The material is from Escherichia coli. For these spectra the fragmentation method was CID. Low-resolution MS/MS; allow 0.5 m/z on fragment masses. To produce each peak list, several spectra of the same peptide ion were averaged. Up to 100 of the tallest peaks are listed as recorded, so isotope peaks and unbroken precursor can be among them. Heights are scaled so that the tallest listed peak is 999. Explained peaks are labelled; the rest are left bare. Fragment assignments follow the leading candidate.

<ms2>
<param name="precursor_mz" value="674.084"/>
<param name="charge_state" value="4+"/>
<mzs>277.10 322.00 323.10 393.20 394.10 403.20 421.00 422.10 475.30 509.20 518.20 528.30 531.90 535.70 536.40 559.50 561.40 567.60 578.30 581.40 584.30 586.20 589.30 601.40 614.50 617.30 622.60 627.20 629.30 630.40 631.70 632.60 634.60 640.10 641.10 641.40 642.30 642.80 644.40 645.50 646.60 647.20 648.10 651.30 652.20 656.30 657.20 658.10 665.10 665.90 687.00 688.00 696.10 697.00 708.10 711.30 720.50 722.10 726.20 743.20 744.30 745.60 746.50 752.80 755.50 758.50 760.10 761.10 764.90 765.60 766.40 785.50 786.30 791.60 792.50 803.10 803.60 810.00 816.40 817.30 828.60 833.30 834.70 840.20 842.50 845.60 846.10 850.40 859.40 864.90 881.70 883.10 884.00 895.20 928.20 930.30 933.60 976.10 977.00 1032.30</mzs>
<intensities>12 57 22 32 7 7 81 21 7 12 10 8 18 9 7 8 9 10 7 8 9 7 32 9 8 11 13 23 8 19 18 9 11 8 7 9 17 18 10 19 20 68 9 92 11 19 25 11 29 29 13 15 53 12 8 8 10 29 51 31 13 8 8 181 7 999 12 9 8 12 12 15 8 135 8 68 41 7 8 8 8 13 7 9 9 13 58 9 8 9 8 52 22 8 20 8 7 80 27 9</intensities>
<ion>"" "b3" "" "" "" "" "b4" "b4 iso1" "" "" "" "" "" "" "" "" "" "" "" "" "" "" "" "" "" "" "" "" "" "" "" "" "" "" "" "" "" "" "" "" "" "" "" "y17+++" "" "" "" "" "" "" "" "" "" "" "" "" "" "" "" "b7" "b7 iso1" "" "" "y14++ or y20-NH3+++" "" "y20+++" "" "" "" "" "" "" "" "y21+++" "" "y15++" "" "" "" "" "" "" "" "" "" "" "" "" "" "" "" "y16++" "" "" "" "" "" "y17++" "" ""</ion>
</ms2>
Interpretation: TGYVPPQWC[+57.0215]TIEQAIDVIHHSGGK
Posterior probability: 99%
Modified residues: carbamidomethylation on C9
Formula: C120H181N33O36S
Bond coverage: 5 of 23
Taxon: Escherichia coli
Order not shown by the fragments: T1-Y3, P5-Q7, T10-K24